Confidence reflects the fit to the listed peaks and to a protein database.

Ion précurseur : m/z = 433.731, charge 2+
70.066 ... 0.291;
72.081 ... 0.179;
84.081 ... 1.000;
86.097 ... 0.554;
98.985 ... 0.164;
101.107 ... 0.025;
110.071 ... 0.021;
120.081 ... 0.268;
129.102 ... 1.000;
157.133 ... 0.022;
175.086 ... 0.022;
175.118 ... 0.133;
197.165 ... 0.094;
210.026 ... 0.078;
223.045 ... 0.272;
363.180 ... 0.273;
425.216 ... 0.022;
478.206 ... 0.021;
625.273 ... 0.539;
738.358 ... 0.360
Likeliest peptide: KLFDMGR (0.99)
Mods: none
Chemical formula: C38H63N11O10S
Calculated monoisotopic mass: 865.4480 Da
Explained intensity: 60%
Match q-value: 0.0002
Organism: Pseudomonas putida
Observed mass: 865.447 Da
Order not fixed by the main ion series: M5-G6
Marked peaks:
mz,ion
84.081,imm K-NH3
86.097,imm L/I
101.107,a1
120.081,imm F
175.118,y1
363.180,y3
425.216,parent-NH3++
478.206,y4
625.273,y5
738.358,y6

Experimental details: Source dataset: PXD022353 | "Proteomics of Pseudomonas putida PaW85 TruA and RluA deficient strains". Source organism: Pseudomonas putida KT2440. The digesting enzyme was trypsin. Instrument = LTQ Orbitrap XL.